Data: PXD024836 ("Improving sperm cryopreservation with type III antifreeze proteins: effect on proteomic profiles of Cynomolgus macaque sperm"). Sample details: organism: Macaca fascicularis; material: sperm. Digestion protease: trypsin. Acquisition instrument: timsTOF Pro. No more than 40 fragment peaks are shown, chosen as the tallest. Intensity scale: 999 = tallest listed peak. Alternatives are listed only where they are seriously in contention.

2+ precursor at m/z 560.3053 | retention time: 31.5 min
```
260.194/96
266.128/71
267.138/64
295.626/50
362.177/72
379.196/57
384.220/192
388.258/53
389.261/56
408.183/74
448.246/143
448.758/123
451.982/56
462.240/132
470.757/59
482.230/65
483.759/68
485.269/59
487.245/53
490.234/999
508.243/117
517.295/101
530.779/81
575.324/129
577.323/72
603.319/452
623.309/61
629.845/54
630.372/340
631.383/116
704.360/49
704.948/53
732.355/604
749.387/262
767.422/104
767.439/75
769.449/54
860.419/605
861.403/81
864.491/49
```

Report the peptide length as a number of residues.
Number of residues: 10.

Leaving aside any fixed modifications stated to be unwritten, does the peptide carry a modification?
Yes. On the peptide: cyclisation to pyroglutamate on the N-terminus.

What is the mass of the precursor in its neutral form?
Multiplying (m/z − 1.00728) by 2 gives a neutral mass of 1118.596 Da.

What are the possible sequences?
[-17.0265]-QLGAHLEQLK
How sure: confident, 99%

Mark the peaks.
260.19  y2
384.22  y6++
388.26  y3
448.25  y8++
462.24  a5
487.25  b9++
490.23  b5
508.24  HLEQ internal
517.30  y4
575.32  a6
603.32  b6
630.37  y5
732.36  b7
767.44  y6
860.42  b8

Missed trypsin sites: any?
None were missed.